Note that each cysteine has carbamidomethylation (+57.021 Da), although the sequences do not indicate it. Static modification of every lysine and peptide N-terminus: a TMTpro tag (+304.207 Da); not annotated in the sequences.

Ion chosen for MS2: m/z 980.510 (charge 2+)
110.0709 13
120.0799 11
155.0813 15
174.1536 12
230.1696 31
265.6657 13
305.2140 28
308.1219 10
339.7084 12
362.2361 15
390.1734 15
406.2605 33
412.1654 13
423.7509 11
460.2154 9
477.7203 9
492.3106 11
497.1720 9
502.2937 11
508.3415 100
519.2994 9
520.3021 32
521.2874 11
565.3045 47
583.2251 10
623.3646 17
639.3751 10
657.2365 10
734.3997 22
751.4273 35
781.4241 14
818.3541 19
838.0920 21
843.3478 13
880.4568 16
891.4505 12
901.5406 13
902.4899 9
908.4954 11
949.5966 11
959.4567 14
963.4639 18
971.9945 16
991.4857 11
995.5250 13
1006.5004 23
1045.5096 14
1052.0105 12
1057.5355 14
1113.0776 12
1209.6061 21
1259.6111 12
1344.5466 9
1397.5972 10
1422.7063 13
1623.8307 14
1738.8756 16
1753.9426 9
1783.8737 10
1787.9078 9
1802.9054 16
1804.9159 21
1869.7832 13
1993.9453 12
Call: TNFNQNWQDGK (firm, 99%)
Modifications: only the fixed ones
Monoisotopic mass: 1959.0096 Da
Cleavages seen: 6 of 10
From protein: Filamin-B (FLNB, O75369)
Position in protein: 159-169
Measured neutral mass: 1959.005 Da
Order taken from the database: F3-N4, Q5-W7, G10-K11
Fragment assignments:
508.34  y2
623.36  y3
751.43  y4
406.26  b1
520.30  b2
781.42  b4
1209.61  b7
734.40  y4-NH3
1422.71  y9-H2O
502.29  b2-H2O
891.45  b5-H2O
1006.50  b6-NH3
492.31  a2
639.38  a3
971.99  parent-NH3 2+
120.08  immonium F
305.21  tag ion

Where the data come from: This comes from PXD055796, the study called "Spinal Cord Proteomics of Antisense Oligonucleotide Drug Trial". The analysed material came from Homo sapiens. Conditions of this sample: run type: fraction series; material: spinal cord tissue; extract: high-pH reversed-phase peptide fraction; fraction: 87. Proteins were subjected to digestion with trypsin. Data were collected with HCD fragmentation on Orbitrap Astral.